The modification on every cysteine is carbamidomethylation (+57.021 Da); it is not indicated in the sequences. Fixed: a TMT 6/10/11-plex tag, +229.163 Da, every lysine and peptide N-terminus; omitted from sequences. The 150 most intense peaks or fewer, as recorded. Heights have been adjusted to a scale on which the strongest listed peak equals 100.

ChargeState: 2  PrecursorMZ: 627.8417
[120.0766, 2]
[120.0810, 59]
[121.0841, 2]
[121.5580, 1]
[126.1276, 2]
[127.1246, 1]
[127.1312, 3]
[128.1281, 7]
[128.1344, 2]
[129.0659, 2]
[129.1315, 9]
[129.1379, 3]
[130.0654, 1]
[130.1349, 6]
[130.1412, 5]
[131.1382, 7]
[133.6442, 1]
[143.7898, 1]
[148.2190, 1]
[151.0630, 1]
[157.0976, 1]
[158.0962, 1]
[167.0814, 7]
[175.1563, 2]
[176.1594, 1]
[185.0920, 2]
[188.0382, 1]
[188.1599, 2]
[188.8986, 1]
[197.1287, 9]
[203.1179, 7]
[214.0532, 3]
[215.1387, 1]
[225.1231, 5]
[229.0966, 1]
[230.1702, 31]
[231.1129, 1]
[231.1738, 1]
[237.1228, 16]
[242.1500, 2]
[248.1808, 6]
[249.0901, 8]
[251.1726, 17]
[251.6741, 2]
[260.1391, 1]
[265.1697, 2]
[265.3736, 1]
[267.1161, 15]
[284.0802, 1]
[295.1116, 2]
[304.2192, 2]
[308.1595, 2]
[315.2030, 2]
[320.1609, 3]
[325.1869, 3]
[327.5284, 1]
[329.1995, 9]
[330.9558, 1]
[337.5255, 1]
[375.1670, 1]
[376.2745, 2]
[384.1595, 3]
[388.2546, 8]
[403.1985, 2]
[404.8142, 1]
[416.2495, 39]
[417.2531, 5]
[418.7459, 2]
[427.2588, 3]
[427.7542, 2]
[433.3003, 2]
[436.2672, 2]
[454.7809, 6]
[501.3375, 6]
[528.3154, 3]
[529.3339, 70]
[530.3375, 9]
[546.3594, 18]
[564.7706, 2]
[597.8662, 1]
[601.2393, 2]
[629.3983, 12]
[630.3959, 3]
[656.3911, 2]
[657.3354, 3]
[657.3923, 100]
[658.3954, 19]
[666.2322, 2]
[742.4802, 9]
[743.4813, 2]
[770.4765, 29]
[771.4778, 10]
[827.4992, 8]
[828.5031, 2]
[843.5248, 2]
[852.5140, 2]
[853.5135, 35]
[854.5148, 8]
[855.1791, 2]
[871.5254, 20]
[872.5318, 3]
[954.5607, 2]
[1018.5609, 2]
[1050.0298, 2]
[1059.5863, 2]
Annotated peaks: 120.08 imm(F), 121.08 imm(F) M+1, 126.13 tag reporter, 127.12 tag reporter, 127.13 tag reporter, 128.13 tag reporter, 128.13 tag reporter, 129.13 tag reporter, 129.14 tag reporter, 130.13 tag reporter, 130.14 tag reporter, 131.14 tag reporter, 197.13 LT-H2O internal, 215.14 LT internal, 230.17 intact tag, 231.17 intact tag M+1, 237.12 y2, 242.15 LQ internal, 249.09 TM(ox) internal, 267.12 M(ox)F-CO internal, 295.11 M(ox)F internal, 320.16 y3-CH4SO, 384.16 y3, 388.25 a1, 416.25 b1, 417.25 b1 M+1, 501.34 a2, 529.33 b2, 530.34 b2 M+1, 657.39 b3, 658.40 b3 M+1, 742.48 a4, 743.48 a4 M+1, 770.48 b4, 771.48 b4 M+1, 843.52 a5, 853.51 b5-H2O, 854.51 b5-H2O M+1, 871.53 b5, 872.53 b5 M+1, 954.56 b6-CH4SO, 1018.56 b6
Assignment: WLQLTM(ox)FA [near certain, 99%]
Mods: oxidation on M6 | Chemical formula: C57[13C]4H92N11[15N]O14S | Calculated mass: 1253.6681 Da | Error: +0.6 ppm | Explained intensity: 76% | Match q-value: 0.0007 | Protein: Calpain-1 catalytic subunit (CAPN1, P07384) | Taxon: Homo sapiens | Observed mass: 1253.669 Da | Order taken from the database: F7-A8

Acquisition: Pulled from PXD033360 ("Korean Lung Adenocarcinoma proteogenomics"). Organism(s): Homo sapiens. The sample: material: lung tissue; clinical group: never-smoker lung adenocarcinoma without EGFR or ALK alteration; extract: tryptic peptides, high-pH reversed-phase fraction, global proteome; fraction: 2. enzyme=trypsin. Instrument used: Q Exactive. Fragmentation used: HCD.